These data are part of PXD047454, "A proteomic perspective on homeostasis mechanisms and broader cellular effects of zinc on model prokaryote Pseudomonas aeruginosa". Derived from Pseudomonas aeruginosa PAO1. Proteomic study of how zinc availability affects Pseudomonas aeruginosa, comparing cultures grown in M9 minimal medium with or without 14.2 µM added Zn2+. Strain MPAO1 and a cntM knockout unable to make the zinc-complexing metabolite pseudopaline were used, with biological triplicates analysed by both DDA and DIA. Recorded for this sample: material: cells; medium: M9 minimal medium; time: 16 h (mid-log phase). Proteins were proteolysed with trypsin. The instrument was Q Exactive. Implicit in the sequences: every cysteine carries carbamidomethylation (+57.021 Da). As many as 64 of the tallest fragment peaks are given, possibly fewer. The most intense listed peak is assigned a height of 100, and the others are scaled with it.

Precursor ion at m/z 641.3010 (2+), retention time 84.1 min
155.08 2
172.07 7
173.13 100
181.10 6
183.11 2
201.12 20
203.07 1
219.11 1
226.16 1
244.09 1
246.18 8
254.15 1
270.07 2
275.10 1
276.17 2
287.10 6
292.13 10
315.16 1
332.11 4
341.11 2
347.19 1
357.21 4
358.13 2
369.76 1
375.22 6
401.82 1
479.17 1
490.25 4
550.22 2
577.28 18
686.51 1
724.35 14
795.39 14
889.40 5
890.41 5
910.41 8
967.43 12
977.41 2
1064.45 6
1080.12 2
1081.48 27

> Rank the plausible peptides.
SINGDAFSDEVK
Posterior probability: 99%

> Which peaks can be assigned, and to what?
246.18: y2, 375.22: y3, 490.25: y4, 577.28: y5, 724.35: y6, 795.39: y7, 910.41: y8, 967.43: y9, 1081.48: y10, 201.12: b2, 315.16: b3, 357.21: y3-H2O, 1064.45: y10-NH3, 183.11: b2-H2O, 173.13: a2, 172.07: internal NG, 203.07: internal SD, 219.11: internal AF, 244.09: internal GDA, 287.10: internal NGD, 332.11: internal SDE, 358.13: internal NGDA

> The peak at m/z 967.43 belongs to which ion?
Identity of m/z 967.43: y9 - the last 9 residues (GDAFSDEVK), charge 1+.